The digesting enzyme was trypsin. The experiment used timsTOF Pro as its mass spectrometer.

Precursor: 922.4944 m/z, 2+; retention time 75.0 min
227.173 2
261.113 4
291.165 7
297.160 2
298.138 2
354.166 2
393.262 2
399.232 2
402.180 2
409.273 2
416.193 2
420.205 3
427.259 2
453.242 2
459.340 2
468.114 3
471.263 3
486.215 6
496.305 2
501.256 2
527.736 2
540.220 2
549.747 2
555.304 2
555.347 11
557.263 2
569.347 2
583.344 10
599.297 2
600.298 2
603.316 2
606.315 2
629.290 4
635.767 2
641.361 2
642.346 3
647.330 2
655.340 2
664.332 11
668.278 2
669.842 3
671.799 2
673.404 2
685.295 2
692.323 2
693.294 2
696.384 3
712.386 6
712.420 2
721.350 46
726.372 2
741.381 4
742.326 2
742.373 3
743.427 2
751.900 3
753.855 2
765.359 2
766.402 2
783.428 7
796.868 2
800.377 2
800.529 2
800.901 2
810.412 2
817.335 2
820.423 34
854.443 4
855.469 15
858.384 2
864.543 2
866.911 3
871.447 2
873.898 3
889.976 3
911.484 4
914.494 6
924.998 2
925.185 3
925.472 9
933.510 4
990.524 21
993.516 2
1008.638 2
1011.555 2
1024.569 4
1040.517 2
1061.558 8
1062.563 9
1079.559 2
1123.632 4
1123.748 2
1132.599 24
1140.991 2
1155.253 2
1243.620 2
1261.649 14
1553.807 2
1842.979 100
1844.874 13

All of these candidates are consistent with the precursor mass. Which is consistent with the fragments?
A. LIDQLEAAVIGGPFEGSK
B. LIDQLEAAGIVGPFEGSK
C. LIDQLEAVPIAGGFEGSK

(B)
Looking at matched b and y ions, we get 15 for A, 19 for B and 11 for C.

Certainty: confident, 99%
Peak labels: {"227.173": "b2", "291.165": "y3", "420.205": "y4", "453.242": "b4-NH3", "486.215": "internal DQLE", "555.347": "a5", "583.344": "b5", "664.332": "y6", "712.386": "b6", "721.350": "y7", "751.900": "y15^2+", "766.402": "b7-NH3", "783.428": "b7", "800.901": "y16-NH3^2+", "820.423": "y8", "911.484": "b9", "933.510": "y9", "990.524": "y10", "1024.569": "b10", "1061.558": "y11", "1062.563": "y11 iso1", "1123.632": "b11", "1132.599": "y12", "1243.620": "y13-H2O", "1261.649": "y13", "1553.807": "b15"}